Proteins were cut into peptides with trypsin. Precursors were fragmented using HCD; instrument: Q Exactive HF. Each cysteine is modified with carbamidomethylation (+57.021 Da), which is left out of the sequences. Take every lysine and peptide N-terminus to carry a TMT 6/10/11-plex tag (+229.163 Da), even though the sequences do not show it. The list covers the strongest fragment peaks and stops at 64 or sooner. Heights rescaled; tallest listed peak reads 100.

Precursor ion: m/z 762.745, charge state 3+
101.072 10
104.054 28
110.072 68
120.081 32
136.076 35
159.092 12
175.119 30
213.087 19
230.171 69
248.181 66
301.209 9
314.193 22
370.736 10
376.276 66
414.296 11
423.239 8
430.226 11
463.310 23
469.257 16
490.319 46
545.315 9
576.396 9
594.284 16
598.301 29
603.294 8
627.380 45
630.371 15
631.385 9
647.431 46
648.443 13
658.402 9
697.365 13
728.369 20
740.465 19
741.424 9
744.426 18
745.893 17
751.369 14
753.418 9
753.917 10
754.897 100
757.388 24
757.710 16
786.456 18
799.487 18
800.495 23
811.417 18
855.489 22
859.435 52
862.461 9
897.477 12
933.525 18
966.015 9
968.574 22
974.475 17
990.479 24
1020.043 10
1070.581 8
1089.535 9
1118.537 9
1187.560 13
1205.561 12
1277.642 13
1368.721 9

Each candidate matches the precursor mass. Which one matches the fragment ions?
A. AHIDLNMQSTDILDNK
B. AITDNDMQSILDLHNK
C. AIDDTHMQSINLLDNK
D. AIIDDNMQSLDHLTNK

Choose B, AITDNDMQSILDLHNK.

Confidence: almost certain, 99%
Assignments: 101.07 immonium Q | 104.05 immonium M | 110.07 immonium H | 230.17 tag ion | 301.21 b1 | 314.19 y3++ | 370.74 y4++ | 376.28 y1 | 414.30 b2 | 490.32 y2 | 627.38 y3 | 630.37 b4 | 740.47 y4 | 855.49 y5 | 859.44 b6 | 968.57 y6 | 990.48 b7 | 1118.54 b8 | 1187.56 b9-H2O | 1205.56 b9